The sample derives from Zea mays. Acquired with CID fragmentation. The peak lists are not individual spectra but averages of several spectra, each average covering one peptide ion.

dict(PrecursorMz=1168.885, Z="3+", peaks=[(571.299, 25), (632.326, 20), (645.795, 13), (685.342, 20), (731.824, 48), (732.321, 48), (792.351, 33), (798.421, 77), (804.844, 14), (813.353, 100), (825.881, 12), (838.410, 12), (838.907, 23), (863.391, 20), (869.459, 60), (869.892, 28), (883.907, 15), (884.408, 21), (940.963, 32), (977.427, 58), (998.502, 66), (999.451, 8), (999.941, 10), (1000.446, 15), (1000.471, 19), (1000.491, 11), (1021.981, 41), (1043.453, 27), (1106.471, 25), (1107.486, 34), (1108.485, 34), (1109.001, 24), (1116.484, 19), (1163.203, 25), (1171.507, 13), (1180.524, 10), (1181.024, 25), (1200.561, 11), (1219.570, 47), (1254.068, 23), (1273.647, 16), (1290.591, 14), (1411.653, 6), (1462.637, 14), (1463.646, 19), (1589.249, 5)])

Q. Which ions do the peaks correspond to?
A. 632.326 is y6, 792.351 is y7, 863.391 is y8, 977.427 is y9, 1106.471 is y10, 1219.570 is y11, 1290.591 is y12, 645.795 is y12++, 1462.637 is y14, 731.824 is y14++, 813.353 is y15++, 869.892 is y16++, 999.451 is y18++, 1116.484 is y20++, 1180.524 is y21++, 1254.068 is y22++, 571.299 is b5, 685.342 is b6, 798.421 is b7, 869.459 is b8, 998.502 is b9, 804.844 is y15-NH3++, 1107.486 is y20-H2O++, 1171.507 is y21-H2O++, 1163.203 is p-NH3+++, 732.321 is y14++ iso1, 999.941 is y18++ iso1, 1000.446 is y18++ iso2, 1181.024 is y21++ iso1, 1463.646 is y14 iso1

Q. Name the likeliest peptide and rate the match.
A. SEILQNLAEFQFSC(+57.02)VLYN(+0.98)GALENAC(+57.02)SELGAR (99%)

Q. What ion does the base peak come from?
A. m/z: 813.353 | Ion: y15++ | Description: the last 15 residues (YNGALENACSELGAR), charge 2+

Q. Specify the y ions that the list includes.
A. y6, y7, y8, y9, y10, y11, y12, y14, y15, y16, y18, y20, y21 and y22.

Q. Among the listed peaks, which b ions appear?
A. b5, b6, b7, b8 and b9.

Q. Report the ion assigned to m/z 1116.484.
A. m/z 1116.484 is identified as y20++, representing the last 20 residues (FSCVLYNGALENACSELGAR), charge 2+.